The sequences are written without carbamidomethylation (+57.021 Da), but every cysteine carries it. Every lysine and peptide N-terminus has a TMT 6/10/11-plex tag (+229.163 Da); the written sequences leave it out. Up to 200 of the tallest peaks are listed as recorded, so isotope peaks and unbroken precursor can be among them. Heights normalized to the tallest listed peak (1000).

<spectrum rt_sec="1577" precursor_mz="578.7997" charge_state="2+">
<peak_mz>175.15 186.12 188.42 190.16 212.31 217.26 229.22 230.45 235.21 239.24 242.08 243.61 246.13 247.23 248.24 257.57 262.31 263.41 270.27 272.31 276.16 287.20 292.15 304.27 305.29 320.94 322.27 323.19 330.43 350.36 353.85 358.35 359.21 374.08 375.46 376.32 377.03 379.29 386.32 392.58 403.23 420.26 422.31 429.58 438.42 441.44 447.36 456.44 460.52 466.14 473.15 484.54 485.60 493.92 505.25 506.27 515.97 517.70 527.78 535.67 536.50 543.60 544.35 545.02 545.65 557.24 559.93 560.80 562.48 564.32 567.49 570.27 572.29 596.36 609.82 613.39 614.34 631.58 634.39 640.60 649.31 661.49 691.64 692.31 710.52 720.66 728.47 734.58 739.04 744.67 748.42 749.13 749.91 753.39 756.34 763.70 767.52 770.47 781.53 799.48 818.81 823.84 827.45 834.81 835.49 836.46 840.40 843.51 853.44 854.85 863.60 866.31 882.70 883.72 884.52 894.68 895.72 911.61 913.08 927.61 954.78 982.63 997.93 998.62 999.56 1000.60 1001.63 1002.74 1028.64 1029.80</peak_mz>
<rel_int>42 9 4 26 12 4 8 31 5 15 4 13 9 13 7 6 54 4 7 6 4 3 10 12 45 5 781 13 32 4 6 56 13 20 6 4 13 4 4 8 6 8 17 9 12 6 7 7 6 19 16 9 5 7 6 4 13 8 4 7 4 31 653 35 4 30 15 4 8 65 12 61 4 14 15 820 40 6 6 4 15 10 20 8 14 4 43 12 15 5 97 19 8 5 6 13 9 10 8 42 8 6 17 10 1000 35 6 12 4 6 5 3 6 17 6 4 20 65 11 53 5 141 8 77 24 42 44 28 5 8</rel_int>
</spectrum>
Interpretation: QADFGYAR (prob. 99%)
Mods: only the fixed ones
Chemical formula: C49[13C]4H78N13[15N]O15
Monoisotopic mass: 1155.5876 Da
Mass error: -2.3 ppm
Matched intensity: 38%
Backbone bonds with an ion: 6 of 7
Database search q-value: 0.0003
Protein: EGF domain-specific O-linked N-acetylglucosamine transferase (Eogt, Q8BYW9)
Taxon: Mus musculus
Neutral mass: 1155.585 Da
Order not fixed by the main ion series: F4-G5
Identified fragments: 175.15 [y1+], 330.43 [a1+], 358.35 [b1+], 359.21 [b1+ isotope], 544.35 [b3+], 613.39 [y5+], 614.34 [y5+ isotope], 728.47 [y6+], 748.42 [b5+], 799.48 [y7+], 911.61 [b6+], 982.63 [b7+]

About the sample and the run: Sample: Mus musculus. Experimental condition: strain: Diversity Outbred; material: heart; mixed in run: 10 mice of ages 6, 12 and 18 months, both sexes. Digestion protease: trypsin. The instrument was Orbitrap Fusion, and the fragmentation method was CID. Low-resolution MS/MS; allow 0.5 m/z on fragment masses.